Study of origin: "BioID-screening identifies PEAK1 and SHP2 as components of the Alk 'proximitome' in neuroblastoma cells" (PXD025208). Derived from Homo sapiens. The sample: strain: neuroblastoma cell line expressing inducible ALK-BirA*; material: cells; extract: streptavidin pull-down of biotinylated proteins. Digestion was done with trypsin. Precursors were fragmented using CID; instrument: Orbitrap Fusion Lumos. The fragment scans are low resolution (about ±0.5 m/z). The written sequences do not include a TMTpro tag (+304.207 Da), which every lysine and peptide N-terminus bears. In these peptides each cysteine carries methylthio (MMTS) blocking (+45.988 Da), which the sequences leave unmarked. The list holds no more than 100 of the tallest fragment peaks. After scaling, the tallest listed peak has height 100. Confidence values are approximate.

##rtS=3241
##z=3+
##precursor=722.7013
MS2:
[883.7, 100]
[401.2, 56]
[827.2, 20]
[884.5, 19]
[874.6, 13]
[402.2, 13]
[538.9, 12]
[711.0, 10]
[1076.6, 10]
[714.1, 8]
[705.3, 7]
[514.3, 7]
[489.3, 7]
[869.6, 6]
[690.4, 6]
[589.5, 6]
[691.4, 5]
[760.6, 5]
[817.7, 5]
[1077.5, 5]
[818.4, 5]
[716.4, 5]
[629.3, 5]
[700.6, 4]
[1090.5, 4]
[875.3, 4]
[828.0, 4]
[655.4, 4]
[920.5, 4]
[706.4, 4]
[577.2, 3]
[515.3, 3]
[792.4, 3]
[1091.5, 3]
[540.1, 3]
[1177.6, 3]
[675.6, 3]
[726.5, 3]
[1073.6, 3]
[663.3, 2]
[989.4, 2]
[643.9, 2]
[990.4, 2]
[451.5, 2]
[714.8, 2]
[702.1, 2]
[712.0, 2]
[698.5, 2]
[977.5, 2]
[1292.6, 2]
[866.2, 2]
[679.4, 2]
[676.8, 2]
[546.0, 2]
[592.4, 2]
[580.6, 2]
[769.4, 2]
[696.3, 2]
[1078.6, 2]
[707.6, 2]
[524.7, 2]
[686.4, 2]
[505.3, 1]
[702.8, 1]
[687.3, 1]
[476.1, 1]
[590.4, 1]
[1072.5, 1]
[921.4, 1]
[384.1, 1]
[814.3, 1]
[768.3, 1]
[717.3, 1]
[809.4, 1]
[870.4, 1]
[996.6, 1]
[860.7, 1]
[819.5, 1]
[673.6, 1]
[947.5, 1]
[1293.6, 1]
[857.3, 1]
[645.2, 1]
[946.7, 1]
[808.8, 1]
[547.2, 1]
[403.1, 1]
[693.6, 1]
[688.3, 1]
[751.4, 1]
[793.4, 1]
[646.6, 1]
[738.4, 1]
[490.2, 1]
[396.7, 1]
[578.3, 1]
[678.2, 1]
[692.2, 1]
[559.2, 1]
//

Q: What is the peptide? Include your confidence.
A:
1. SLSAEQGVTDGTSDIPER (high, 99%)

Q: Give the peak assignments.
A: {"883.7": "b15^2+", "401.2": "y3", "827.2": "b14^2+", "874.6": "b15-H2O^2+", "402.2": "y3 isotope", "538.9": "b8^2+", "1076.6": "b8", "514.3": "y4", "589.5": "b9^2+", "1077.5": "b8 isotope", "716.4": "y6", "629.3": "y5", "1090.5": "y10", "920.5": "b6", "792.4": "b5", "1091.5": "y10 isotope", "1177.6": "b9", "663.3": "b4", "989.4": "y9", "921.4": "b6 isotope", "717.3": "y6 isotope", "793.4": "b5 isotope"}

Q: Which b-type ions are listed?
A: b4, b5, b6, b8, b9, b14 and b15.

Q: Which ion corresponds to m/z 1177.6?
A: The ion b9 accounts for m/z 1177.6: the first 9 residues (SLSAEQGVT), charge 1+.

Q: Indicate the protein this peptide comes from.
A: Chromodomain-helicase-DNA-binding protein 6 (CHD6, Q8TD26), residues 1319 to 1336.

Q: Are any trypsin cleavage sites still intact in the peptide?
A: None were missed.